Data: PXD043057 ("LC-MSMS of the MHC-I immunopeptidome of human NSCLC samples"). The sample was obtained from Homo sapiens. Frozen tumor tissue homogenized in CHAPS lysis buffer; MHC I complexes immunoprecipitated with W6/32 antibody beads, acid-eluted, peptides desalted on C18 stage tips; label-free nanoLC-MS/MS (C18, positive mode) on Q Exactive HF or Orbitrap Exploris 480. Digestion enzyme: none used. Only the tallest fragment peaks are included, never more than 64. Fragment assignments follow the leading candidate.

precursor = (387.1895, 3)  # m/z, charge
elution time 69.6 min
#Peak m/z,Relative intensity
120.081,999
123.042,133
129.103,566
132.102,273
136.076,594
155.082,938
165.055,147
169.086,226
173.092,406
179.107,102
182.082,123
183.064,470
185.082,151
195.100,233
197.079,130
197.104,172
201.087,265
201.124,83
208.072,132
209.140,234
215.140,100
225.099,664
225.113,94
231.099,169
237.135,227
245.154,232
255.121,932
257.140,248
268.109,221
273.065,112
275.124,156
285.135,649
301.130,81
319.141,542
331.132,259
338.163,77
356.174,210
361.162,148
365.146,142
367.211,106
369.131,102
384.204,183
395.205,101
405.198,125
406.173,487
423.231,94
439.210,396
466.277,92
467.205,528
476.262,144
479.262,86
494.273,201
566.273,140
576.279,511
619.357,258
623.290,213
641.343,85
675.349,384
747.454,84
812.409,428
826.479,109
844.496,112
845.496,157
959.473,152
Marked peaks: immonium F = 120.08, immonium Y = 136.08, a2 = 173.09, y1 = 182.08, b2 = 201.09, y2-H2O = 301.13, y2 = 319.14, internal-AFH = 356.17, internal-FHV = 384.20, internal-GISH = 395.21, y3 = 406.17, b4-H2O = 467.21, b5-H2O = 566.27, y5 = 576.28, b6-H2O = 623.29, y6 = 675.35, y7 = 812.41, y8 = 959.47
Likeliest peptide: EAFHVGISHY [0.99]
Modified residues: none
Formula: C54H74N14O15
Calculated monoisotopic mass: 1158.5458 Da
Precursor error: +0.7 ppm
Explained intensity: 38%
Cleavages seen: 7 of 9
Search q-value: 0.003
Protein match: Zinc finger protein 416 (ZNF416, Q9BWM5)
Location: 206-215
Species: Homo sapiens